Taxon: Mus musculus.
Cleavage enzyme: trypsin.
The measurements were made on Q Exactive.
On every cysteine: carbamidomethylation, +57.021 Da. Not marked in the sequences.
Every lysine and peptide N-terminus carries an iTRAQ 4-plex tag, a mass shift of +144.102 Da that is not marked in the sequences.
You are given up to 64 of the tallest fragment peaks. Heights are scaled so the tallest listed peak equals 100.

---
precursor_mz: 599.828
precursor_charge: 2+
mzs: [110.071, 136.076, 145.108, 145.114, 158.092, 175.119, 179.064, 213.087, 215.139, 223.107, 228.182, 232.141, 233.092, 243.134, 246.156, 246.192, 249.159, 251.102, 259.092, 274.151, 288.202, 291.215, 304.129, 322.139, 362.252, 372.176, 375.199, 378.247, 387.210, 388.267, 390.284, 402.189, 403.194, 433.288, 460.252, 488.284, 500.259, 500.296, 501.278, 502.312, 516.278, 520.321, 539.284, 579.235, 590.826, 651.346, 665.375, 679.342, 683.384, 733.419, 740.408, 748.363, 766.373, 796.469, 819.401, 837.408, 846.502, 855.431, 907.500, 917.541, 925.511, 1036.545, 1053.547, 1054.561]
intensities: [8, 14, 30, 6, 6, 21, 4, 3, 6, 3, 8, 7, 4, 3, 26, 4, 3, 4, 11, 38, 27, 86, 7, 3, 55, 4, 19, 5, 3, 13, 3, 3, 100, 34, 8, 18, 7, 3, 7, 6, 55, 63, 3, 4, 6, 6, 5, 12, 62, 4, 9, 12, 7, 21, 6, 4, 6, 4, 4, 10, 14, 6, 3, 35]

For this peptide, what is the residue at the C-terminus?
Lysine (K).

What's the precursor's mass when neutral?
By the relation M = (m/z − 1.00728) × 2, M is 1197.641 Da.

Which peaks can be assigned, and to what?
immonium Y	136.076
whole tag	145.108
internal EI-CO	215.139
internal YS-CO	223.107
internal YS-H2O	233.092
internal EI	243.134
a1	246.156
internal YS	251.102
b1	274.151
y1	291.215
internal YSA-H2O	304.129
internal YSA	322.139
y2	362.252
a2	375.199
b2	403.194
y3	433.288
a3	488.284
y4-H2O	502.312
b3	516.278
y4	520.321
parent-H2O^2	590.826
a4	651.346
y5-H2O	665.375
b4	679.342
y5	683.384
b5-H2O	748.363
b5	766.373
y6	796.469
b6-H2O	819.401
b6	837.408
y7-H2O	907.500
y7	925.511

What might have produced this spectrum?
EEIYSAAK (near certain, 99%)